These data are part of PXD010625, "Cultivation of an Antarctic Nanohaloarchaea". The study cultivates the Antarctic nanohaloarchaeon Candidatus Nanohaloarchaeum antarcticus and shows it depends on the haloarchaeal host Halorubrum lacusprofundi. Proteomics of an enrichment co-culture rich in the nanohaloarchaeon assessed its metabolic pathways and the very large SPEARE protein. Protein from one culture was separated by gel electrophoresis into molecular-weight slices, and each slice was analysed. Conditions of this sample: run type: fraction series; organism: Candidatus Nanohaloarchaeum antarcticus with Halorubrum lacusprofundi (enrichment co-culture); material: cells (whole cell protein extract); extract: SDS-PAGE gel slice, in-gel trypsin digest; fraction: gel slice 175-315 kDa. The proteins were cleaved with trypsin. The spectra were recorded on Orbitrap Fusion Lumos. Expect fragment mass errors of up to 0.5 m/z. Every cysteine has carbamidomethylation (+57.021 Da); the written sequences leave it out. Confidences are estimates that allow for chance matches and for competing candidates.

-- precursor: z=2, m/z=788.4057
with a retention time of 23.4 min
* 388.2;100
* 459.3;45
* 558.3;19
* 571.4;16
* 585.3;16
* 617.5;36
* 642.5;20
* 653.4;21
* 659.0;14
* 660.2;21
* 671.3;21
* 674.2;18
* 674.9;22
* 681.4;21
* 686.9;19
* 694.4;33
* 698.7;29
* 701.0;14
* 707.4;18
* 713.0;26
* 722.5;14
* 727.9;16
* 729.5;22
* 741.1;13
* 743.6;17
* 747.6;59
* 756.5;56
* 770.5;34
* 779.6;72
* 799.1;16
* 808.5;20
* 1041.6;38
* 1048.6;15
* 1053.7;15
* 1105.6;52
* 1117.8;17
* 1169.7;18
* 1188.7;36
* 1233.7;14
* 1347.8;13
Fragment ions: y_4 at 388.2, y_5 at 459.3, y_6 at 558.3, y_7 at 671.3, y_10 at 1048.6, y_11 at 1105.6, y_12 at 1233.7, y_12++ at 617.5, y_13 at 1347.8, b_11 at 1188.7, y_7-H2O at 653.4, precursor-H2O++ at 779.6
Peptide: EVNKGTEM[+15.9949]IVAPGSK 99%
PTMs: oxidation on M8; Formula: C66H114N18O24S; Calculated monoisotopic mass: 1574.7974 Da; Share of listed intensity explained: 41%; Measured neutral mass: 1574.797 Da